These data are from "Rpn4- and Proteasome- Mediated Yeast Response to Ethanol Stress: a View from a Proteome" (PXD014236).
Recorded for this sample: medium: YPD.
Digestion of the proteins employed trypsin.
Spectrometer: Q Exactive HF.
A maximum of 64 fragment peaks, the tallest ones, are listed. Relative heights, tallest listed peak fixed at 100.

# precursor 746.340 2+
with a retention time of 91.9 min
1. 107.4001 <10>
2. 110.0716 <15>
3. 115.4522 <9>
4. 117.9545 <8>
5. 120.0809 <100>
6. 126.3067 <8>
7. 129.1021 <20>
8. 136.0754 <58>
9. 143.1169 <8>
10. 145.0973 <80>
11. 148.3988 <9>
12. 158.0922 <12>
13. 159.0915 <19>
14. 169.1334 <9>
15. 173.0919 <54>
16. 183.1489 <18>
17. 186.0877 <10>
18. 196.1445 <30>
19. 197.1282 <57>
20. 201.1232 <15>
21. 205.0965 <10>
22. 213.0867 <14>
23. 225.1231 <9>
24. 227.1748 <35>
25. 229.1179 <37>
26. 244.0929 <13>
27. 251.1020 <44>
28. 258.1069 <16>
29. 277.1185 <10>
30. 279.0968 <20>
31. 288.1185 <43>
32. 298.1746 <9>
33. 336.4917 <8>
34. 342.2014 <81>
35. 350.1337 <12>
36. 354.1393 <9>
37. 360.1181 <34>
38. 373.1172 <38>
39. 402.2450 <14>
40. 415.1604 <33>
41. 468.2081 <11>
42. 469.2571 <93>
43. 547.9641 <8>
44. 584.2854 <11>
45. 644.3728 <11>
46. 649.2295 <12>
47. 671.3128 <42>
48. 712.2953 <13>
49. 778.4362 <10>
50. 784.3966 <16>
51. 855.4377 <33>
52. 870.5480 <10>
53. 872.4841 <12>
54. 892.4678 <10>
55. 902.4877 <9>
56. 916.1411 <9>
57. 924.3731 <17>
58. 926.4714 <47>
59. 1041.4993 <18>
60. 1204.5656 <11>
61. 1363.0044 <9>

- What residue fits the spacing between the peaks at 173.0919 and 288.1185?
  The step is 115.0266; aspartate (D) has residue mass 115.0269 and matches it.

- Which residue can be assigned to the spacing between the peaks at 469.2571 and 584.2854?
  Gap of 115.0283 observed, consistent with residue mass 115.0269 for aspartate (D).

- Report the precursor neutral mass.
  With 1.00728 as the proton mass, (m/z − 1.00728) × 2 = 1490.665 Da.

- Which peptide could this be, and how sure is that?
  {"TADYDAAISDFFR": "very strong"}

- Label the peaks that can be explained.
  120.0809 (immonium F) | 136.0754 (immonium Y) | 145.0973 (a2) | 158.0922 (y1-NH3) | 173.0919 (b2) | 201.1232 (IS internal) | 251.1020 (DY-CO internal) | 258.1069 (DAA internal) | 279.0968 (DY internal) | 288.1185 (b3) | 350.1337 (ADY internal) | 469.2571 (y3) | 584.2854 (y4) | 671.3128 (y5) | 784.3966 (y6) | 855.4377 (y7) | 926.4714 (y8) | 1041.4993 (y9) | 1204.5656 (y10)

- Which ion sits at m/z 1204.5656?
  You are looking at y10 at m/z 1204.5656, which corresponds to the last 10 residues (YDAAISDFFR), charge 1+.

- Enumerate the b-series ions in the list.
  b2 and b3.

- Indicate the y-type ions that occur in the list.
  y3, y4, y5, y6, y7, y8, y9 and y10.

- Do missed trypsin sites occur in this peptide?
  Missed cleavages: none.